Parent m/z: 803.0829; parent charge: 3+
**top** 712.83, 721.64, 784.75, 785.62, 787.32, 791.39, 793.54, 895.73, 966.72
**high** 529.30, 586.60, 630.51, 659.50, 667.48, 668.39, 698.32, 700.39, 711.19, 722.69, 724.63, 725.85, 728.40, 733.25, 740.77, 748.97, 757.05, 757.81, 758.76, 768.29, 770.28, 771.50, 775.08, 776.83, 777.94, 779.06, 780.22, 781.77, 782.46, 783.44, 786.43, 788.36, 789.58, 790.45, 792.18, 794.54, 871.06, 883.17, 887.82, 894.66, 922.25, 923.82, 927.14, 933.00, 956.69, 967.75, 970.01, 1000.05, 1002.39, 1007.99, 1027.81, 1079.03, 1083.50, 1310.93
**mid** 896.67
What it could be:
#1 LAISTALQSAAVDSIAVEDFEEK - 0.90
PTMs: none | Theoretical neutral mass: 2406.2166 Da | Error: +4.3 ppm | Protein match: Large ribosomal subunit protein uL4c (SELMODRAFT_57647, D8R4X0) | Precursor neutral mass: 2406.227 Da
Explained peaks: y5 at 667.48, y7 at 895.73, y8 at 966.72, b10 at 956.69, b11 at 1027.81, b15++ at 721.64, b16++ at 757.05, b18++ at 871.06, b20++ at 1002.39, b14-H2O at 1310.93, b15-H2O++ at 712.83, y7 isotope at 896.67, y8 isotope at 967.75

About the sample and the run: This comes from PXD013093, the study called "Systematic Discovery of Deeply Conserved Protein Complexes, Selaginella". Derived from Selaginella moellendorffii. Sample details: run type: fraction series; material: green tissue; extract: native protein extract, size exclusion chromatography; fraction: SEC fraction 05. The digest was prepared with trypsin. For these measurements the instrument was Orbitrap Fusion Lumos. Expect fragment mass errors of up to 0.5 m/z.